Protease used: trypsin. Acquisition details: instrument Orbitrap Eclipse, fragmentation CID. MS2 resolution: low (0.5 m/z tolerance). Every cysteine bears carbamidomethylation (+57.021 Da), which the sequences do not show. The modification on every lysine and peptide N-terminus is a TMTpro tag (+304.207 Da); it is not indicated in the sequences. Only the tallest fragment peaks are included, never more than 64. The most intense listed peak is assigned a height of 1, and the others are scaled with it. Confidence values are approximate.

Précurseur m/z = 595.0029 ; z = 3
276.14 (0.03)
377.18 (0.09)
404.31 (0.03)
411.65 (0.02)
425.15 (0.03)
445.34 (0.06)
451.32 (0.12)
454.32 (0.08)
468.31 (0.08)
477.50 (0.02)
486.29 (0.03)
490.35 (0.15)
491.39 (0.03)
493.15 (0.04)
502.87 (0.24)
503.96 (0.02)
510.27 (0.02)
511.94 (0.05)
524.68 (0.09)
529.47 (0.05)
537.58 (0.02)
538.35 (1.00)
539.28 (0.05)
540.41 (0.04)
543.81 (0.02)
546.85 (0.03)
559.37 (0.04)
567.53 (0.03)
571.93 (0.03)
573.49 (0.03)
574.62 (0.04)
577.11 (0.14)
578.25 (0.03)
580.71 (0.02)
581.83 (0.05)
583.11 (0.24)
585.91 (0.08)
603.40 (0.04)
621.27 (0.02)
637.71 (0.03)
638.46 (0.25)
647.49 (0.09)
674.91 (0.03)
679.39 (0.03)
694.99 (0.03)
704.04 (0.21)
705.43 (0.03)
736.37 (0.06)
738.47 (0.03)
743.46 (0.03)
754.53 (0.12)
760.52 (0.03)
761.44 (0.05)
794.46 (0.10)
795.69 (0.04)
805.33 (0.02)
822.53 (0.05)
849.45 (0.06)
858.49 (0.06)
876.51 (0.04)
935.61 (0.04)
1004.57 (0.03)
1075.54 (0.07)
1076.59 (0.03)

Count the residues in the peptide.
It contains 14 residues.

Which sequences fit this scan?
VAGFDLDGTLITTR, 99%

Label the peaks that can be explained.
y2 (276.14); y3 (377.18); b1 (404.31); y4 (490.35); y4 13C (491.39); b7-H2O 2+ (502.87); y5 (603.40); b10-H2O 2+ (638.46); b10 2+ (647.49); b4 (679.39); b11 2+ (704.04); b12 2+ (754.53); y7 (761.44); b5 (794.46); y8 (876.51); b7-H2O (1004.57)